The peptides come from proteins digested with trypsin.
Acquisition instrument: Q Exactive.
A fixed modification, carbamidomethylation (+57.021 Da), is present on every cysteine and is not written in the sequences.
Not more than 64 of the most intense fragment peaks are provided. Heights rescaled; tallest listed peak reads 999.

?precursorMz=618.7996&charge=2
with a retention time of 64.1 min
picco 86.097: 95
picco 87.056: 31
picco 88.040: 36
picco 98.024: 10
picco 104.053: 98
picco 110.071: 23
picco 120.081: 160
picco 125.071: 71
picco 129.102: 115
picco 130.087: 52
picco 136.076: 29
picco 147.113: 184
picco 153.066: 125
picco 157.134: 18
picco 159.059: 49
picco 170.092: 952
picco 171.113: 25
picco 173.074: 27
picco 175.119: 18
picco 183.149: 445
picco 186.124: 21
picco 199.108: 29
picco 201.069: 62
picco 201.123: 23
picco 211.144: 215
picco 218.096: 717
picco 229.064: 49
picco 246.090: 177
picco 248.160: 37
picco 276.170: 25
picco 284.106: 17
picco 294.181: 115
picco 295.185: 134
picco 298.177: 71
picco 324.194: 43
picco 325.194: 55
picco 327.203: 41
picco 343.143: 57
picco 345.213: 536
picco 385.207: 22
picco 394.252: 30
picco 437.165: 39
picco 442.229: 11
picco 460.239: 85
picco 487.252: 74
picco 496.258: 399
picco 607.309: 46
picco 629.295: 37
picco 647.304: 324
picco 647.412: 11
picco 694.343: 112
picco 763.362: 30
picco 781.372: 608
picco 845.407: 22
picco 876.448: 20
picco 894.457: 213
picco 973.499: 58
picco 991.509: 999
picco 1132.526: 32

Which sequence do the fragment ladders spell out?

The precursor ion (m/z 618.7996, charge 2+) has a neutral mass of 1235.585 Da.

Here is the y series, read from the C-terminus and starting from water plus a proton (19.018):
y1 147.113: +128.095 = K
y2 248.160: +101.047 = T
y3 345.213: +97.053 = P
y4 460.239: +115.026 = D
y5 607.309: +147.070 = F
y6 694.343: +87.034 = S
y7 781.372: +87.029 = S
y8 894.457: +113.085 = L/I
y9 991.509: +97.052 = P
Remaining mass between the last y ion and MH+: 245.08 = a gap that may be M + N (this step gives no order)

b ladder as read from the N-terminus, with a proton (1.007) as the base:
b2 246.090: +245.083 = a gap that may be M + N (this step gives no order)
b3 343.143: +97.053 = P

These steps get as far as (245.083 Da)PLSSFDPTK, leaving the gaps open. Read L as L or I.

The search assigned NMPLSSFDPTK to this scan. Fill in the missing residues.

The gap of 245.083 is NM, calculated 245.083.
The whole peptide comes to 1235.586 Da, against 1235.585 measured.

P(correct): 0.99
Peak assignments: 86.097 imm(L/I), 87.056 a1, 88.040 imm(D), 104.053 imm(M), 120.081 imm(F), 129.102 y1-H2O, 130.087 y1-NH3, 147.113 y1, 171.113 internal PT-CO, 183.149 internal PL-CO, 199.108 internal PT, 201.123 internal LS, 211.144 internal PL, 218.096 a2, 229.064 b2-NH3, 246.090 b2, 248.160 y2, 298.177 internal PLS, 327.203 y3-H2O, 343.143 b3, 345.213 y3, 385.207 internal PLSS, 437.165 internal SSFD, 442.229 y4-H2O, 460.239 y4, 487.252 y9-H2O++, 496.258 y9++, 607.309 y5, 647.304 internal PLSSFD, 694.343 y6, 763.362 y7-H2O, 781.372 y7, 876.448 y8-H2O, 894.457 y8, 973.499 y9-H2O, 991.509 y9